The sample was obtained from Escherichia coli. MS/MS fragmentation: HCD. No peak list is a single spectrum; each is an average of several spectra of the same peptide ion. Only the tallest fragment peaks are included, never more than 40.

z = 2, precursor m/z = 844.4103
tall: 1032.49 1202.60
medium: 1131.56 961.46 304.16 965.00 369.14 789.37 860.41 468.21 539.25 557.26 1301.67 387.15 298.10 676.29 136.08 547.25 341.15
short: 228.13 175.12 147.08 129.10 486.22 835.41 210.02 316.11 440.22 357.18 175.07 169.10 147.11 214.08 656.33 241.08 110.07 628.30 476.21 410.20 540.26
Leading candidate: EEGAVAVATAIEAGDER - 99%
Modified residues: none
Elemental formula: C69H114N20O29
Monoisotopic mass: 1686.8061 Da
Bonds covered: 13 of 16
Residues the ladder does not order: E1-G3, G14-D15
Peak assignments: 175.12 -> y1+, 228.13 -> int. GAV, 241.08 -> b2-H2O+, 298.10 -> b3-H2O+, 304.16 -> y2+, 316.11 -> b3+, 357.18 -> int. EGAV, 369.14 -> b4-H2O+, 387.15 -> b4+, 468.21 -> b5-H2O+, 476.21 -> y4+, 486.22 -> b5+, 539.25 -> b6-H2O+, 540.26 -> b6-H2O+ 13C, 547.25 -> y5+, 557.26 -> b6+, 656.33 -> b7+, 676.29 -> y6+, 789.37 -> y7+, 835.41 -> precursor-H2O++, 860.41 -> y8+, 961.46 -> y9+, 1032.49 -> y10+, 1131.56 -> y11+, 1202.60 -> y12+, 1301.67 -> y13+